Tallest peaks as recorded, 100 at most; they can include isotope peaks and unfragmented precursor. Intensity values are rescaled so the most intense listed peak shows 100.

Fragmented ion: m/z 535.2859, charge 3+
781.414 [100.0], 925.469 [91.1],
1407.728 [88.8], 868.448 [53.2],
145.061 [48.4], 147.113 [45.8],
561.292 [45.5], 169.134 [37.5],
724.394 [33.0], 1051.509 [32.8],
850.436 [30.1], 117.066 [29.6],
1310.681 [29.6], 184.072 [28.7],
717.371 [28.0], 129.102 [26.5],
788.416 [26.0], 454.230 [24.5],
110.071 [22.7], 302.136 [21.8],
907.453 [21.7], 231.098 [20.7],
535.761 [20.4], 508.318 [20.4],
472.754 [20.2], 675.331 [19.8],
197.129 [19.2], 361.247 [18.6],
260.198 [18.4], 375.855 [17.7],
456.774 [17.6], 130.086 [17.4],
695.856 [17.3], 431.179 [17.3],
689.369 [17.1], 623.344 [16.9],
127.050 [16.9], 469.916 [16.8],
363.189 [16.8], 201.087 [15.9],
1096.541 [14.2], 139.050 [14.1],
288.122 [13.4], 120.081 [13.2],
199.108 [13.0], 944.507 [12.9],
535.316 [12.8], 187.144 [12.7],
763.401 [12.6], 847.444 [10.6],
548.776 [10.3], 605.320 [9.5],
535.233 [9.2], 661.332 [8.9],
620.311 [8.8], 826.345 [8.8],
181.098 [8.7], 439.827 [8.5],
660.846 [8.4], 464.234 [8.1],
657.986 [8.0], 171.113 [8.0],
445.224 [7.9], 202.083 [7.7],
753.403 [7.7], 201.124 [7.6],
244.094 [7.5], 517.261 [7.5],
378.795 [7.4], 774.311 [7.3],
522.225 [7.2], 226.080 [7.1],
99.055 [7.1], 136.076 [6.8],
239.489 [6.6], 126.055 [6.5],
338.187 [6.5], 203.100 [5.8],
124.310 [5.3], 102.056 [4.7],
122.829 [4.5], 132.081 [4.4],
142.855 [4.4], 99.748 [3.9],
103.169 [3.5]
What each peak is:
| m/z | ion |
|---|---|
| 102.056 | imm. E |
| 110.071 | imm. H |
| 129.102 | y1-H2O |
| 130.086 | y1-NH3 |
| 147.113 | y1 |
| 169.134 | a2 |
| 197.129 | b2 |
| 363.189 | y3 |
| 454.230 | y8-H2O++ |
| 464.234 | y4 |
| 469.916 | y13+++ |
| 508.318 | b5 |
| 548.776 | y10++ |
| 561.292 | y5 |
| 605.320 | y11++ |
| 675.331 | y6 |
| 695.856 | y13-NH3++ |
| 788.416 | y7 |
| 907.453 | y8-H2O |
| 925.469 | y8 |
| 1096.541 | y10 |
| 1310.681 | y12 |
| 1407.728 | y13 |
Suggested sequence: VPPTLNGHLNPTSEK (99%)
Mods: none; Molecular formula: C70H114N20O23; Precursor mass error: -0.4 ppm; Explained intensity: 40%; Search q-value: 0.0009; Protein match: RNA polymerase II elongation factor ELL2 (ELL2, O00472); Organism: Homo sapiens; Residues whose order the peaks leave open: V1-P2, N6-G7, S13-E14

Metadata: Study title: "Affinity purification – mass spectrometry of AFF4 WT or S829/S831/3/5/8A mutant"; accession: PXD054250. Organism: Homo sapiens. Sample conditions: strain: HEK293T; material: cells; treatment: insulin; dose: 100 nM; time: 30 min; extract: anti-FLAG immunoprecipitation. The proteins had been digested by trypsin. Note that the instrument was Orbitrap Fusion Lumos. Charge deconvolution was applied to those fragments whose charge was readable.